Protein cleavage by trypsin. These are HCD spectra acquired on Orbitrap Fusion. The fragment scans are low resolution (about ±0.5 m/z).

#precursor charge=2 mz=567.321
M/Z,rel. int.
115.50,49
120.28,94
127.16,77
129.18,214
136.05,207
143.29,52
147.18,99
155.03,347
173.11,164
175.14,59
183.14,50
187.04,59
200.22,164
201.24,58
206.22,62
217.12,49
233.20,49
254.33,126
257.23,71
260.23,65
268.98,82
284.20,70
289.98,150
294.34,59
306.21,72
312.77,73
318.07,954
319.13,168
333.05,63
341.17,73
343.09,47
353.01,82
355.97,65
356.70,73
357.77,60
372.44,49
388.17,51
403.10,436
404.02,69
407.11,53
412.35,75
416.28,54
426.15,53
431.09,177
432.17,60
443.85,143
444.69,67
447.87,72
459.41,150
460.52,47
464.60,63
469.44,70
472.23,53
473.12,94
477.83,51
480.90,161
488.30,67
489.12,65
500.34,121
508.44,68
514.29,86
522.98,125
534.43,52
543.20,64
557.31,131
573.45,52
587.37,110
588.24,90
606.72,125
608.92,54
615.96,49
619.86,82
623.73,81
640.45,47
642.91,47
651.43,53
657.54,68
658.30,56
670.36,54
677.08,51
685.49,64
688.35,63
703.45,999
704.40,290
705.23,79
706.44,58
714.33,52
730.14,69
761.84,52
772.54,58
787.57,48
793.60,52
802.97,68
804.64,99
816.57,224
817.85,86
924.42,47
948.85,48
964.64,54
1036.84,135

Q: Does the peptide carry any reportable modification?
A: None.

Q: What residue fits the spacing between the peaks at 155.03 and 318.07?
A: A residue mass of 163.06, that of tyrosine (Y), matches the observed gap of 163.04.

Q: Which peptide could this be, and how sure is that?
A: PGYLPFAGALK (confident, 99%)

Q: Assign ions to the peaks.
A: 120.28 [immonium F], 127.16 [a2], 129.18 [y1-H2O], 136.05 [immonium Y], 147.18 [y1], 155.03 [b2], 260.23 [y2], 318.07 [b3], 388.17 [y4], 431.09 [b4], 432.17 [b4 isotope], 459.41 [y5], 460.52 [y5 isotope], 500.34 [a5], 703.45 [y7], 704.40 [y7 isotope], 816.57 [y8], 1036.84 [y10]

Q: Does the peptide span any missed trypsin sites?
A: Missed sites: 0.

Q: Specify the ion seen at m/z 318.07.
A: m/z: 318.07 | Ion: b3 | Description: the first 3 residues (PGY), charge 1+

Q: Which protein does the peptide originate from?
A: Metallo-beta-lactamase domain-containing protein (KEC54_25875, A0AAX3WGE7), residues 2 to 12 (other genes whose proteins hold it: 2).

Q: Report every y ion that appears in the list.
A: y1, y2, y4, y5, y7, y8 and y10.